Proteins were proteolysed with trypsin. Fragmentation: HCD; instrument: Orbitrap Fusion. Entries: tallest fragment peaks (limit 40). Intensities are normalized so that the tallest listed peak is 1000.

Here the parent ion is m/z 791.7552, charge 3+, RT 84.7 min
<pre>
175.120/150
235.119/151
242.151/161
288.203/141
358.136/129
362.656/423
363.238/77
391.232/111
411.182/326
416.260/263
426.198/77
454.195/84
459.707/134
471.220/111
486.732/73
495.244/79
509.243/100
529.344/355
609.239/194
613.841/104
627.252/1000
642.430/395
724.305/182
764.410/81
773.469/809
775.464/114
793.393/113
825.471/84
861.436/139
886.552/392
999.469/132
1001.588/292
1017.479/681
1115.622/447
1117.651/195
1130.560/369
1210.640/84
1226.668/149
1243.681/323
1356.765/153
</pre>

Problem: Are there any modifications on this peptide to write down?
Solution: No, none to report.

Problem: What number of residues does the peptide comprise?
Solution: 20 amino acid residues.

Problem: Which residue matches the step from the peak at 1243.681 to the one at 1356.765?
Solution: A difference of 113.084 is observed; it matches leucine or isoleucine (L/I), residue mass 113.084.

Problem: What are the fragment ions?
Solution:
mz,ion
175.120,y1 +R
288.203,y2 +L
416.260,y3 +Q
529.344,y4 +L
642.430,y5 +L
773.469,y6 +M
886.552,y7 +I
1001.588,y8 +D
1115.622,y9 +N
1243.681,y10 +Q
1356.765,y11 +I
825.471,y14^2 +PPV
235.119,b2 +HP
627.252,b5 +DYN
724.305,b6 +P
362.656,b6^2
411.182,b7^2 +P
459.707,b8^2 +P
1017.479,b9 +V
509.243,b9^2
1130.560,b10 +I
1226.668,y10-NH3
609.239,b5-H2O
999.469,b9-H2O
242.151,int. IQ
358.136,int. QND
391.232,int. PPPV
471.220,int. IQND

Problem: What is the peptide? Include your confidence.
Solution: HPDYNPPPVIQNDIMLLQLR
Reliability: 90%